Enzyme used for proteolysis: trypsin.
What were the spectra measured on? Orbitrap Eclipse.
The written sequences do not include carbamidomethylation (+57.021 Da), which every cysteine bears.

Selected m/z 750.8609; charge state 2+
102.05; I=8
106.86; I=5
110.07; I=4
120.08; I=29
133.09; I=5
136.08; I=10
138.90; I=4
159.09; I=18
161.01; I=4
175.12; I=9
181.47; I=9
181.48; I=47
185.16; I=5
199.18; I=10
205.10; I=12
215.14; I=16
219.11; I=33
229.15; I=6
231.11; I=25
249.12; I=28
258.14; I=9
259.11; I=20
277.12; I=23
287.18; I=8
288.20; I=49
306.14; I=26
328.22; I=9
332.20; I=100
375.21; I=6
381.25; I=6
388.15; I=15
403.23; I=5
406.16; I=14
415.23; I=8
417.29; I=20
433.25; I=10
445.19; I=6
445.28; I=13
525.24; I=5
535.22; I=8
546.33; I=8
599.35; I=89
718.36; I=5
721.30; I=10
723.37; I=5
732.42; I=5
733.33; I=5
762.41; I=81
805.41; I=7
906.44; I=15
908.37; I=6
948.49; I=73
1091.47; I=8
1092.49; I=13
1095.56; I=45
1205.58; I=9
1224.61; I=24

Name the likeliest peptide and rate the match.
EFEFWYPVDLR
Certainty: 99%
Other possibilities: -

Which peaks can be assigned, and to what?
102.05 → a1+
120.08 → immonium F
136.08 → immonium Y
159.09 → immonium W
175.12 → y1+
249.12 → a2+
259.11 → b2-H2O+
277.12 → b2+
288.20 → y2+
388.15 → b3-H2O+
403.23 → y3+
406.16 → b3+
535.22 → b4-H2O+
599.35 → y5+
721.30 → b5-H2O+
762.41 → y6+
948.49 → y7+
1095.56 → y8+
1224.61 → y9+

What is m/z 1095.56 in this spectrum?
At m/z 1095.56 the ion is y8+, which denotes the last 8 residues (FWYPVDLR), charge 1+.

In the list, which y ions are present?
y1, y2, y3, y5, y6, y7, y8 and y9.

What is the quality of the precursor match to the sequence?
Theory gives m/z 750.8615; the error is then -0.8 ppm.

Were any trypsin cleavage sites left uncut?
It has none.